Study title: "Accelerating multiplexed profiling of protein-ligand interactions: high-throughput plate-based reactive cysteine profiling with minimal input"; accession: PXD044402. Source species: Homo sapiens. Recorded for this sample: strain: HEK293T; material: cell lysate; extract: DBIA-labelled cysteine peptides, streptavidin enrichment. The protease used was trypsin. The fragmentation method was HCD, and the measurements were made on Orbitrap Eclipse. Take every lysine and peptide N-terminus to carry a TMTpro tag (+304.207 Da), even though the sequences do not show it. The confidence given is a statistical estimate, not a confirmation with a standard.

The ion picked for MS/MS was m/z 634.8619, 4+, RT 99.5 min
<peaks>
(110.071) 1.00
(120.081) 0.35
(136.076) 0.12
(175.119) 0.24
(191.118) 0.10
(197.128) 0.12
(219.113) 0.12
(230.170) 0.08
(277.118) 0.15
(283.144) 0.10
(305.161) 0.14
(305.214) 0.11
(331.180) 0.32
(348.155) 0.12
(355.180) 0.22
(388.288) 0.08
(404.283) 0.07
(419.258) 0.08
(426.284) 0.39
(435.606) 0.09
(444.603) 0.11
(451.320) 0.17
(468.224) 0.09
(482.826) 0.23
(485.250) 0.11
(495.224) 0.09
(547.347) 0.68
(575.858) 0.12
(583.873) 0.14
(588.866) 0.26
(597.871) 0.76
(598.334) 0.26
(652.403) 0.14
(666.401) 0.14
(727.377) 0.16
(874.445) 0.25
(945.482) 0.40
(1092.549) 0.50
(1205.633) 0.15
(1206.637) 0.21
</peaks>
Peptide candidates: {"NKIETHLFAFEIYFR": 0.99}
Modifications: only the fixed ones | Molecular formula: C109[13C]14H184N24[15N]4O29 | Mass error: +2.0 ppm | Matched intensity: 82% | Backbone bonds with an ion: 13 of 14 | Protein: N-alpha-acetyltransferase 15, NatA auxiliary subunit (NAA15, Q9BXJ9) | Protein positions: 670-684
Peaks accounted for:
  175.119 y1
  485.250 y3
  598.334 y4
  727.377 y5
  874.445 y6
  945.482 y7
  1092.549 y8
  1205.633 y9
  419.258 b1
  426.284 b2++
  482.826 b3++
  547.347 b4++
  597.871 b5++
  666.401 b6++
  444.603 b6+++
  305.161 y2-NH3
  468.224 y3-NH3
  588.866 b5-H2O++
  191.118 internal FA-CO
  219.113 internal FA
  277.118 internal FE
  348.155 internal AFE
  495.224 internal FAFE
  110.071 immonium H
  120.081 immonium F
  136.076 immonium Y
  305.214 cleaved tag
  1206.637 y9 M+1